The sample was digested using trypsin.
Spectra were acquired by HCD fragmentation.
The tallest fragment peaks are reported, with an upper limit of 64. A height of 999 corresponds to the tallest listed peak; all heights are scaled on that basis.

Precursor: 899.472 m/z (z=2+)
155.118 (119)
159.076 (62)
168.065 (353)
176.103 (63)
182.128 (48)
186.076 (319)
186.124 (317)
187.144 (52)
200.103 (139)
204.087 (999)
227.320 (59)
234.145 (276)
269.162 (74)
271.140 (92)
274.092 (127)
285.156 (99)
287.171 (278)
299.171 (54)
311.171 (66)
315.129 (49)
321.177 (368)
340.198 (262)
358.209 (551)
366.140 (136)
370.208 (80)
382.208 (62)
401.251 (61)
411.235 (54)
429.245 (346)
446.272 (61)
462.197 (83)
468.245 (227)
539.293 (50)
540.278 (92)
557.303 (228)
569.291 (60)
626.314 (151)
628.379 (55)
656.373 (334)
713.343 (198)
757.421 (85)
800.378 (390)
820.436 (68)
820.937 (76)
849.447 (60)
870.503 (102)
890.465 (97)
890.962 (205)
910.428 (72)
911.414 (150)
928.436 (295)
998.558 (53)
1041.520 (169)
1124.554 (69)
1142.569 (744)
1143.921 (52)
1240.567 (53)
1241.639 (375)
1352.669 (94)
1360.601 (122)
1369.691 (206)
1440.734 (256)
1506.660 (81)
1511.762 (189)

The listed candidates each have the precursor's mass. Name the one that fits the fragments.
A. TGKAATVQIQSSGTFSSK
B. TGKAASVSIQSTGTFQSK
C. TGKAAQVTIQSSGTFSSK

C = TGKAAQVTIQSSGTFSSK.

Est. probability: 99%
Peak assignments:
159.076 → b2
186.124 → int(GK)
200.103 → int(AQ)
234.145 → y2
269.162 → b3-H2O
271.140 → int(AAQ)
287.171 → b3
299.171 → int(AQV)
321.177 → y3
340.198 → b4-H2O
358.209 → b4
370.208 → int(AAQV)
401.251 → a5
411.235 → b5-H2O
429.245 → b5
468.245 → y4
539.293 → b6-H2O
540.278 → b6-NH3
557.303 → b6
569.291 → y5
626.314 → y6
628.379 → a7
656.373 → b7
713.343 → y7
757.421 → b8
800.378 → y8
820.436 → y16(2+)
820.937 → y16(2+) M+1
870.503 → b9
890.465 → precursor-H2O(2+)
890.962 → precursor-NH3(2+)
910.428 → y9-H2O
911.414 → y9-NH3
928.436 → y9
998.558 → b10
1041.520 → y10
1124.554 → y11-H2O
1142.569 → y11
1241.639 → y12
1352.669 → y13-NH3
1369.691 → y13
1440.734 → y14
1511.762 → y15